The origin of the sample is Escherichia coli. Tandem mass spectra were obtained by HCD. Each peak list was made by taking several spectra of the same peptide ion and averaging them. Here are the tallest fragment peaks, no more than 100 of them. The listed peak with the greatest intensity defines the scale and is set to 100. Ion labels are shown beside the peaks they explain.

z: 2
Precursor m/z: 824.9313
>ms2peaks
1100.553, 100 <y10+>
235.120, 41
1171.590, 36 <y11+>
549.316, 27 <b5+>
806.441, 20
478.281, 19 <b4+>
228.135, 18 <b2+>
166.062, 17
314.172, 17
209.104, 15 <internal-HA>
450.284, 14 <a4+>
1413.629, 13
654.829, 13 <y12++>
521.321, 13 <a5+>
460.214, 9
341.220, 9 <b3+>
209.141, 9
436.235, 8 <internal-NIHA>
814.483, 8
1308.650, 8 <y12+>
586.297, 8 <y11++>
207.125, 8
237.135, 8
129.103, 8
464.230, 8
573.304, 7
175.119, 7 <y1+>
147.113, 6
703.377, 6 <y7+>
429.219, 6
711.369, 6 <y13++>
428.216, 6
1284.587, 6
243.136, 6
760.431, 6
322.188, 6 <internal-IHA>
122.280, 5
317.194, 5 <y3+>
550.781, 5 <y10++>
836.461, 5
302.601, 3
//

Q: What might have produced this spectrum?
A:
#1 INIHAPYHASVEAAR	99%

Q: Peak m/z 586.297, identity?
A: The m/z 586.297 peak is y11++, meaning the last 11 residues (APYHASVEAAR), charge 2+.

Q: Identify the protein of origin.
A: Cyclic-di-GMP-binding biofilm dispersal mediator protein (bdcA, P39333), residues 105 to 119.

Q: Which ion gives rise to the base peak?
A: The signal at m/z 1100.553 is annotated y10+: the last 10 residues (PYHASVEAAR), charge 1+.